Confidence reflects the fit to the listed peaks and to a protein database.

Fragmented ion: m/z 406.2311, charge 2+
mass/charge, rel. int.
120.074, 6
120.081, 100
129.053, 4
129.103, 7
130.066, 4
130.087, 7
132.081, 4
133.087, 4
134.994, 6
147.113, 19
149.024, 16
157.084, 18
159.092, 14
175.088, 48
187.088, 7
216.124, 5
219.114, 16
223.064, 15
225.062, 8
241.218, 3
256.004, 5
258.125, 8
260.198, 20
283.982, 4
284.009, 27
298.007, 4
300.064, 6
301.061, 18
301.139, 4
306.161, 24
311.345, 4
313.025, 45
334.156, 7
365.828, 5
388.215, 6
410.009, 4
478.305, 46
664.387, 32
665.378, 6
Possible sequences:
- FWAFLK (prob. 90%)
Calculated mass: 810.4428 Da; Mass error: +5.9 ppm; Bonds covered: 4 of 5; Protein's organism: Homo sapiens; Precursor neutral mass: 810.448 Da
Fragment ions:
147.113 → y1+
260.198 → y2+
478.305 → y4+
664.387 → y5+
334.156 → b2+
129.103 → y1-H2O+
130.087 → y1-NH3+
306.161 → a2+
219.114 → internal AF
258.125 → internal WA
120.081 → Imm-F
159.092 → Imm-W

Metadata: The biological material was derived from Homo sapiens. Digestion enzyme: trypsin. The method of fragmentation was HCD.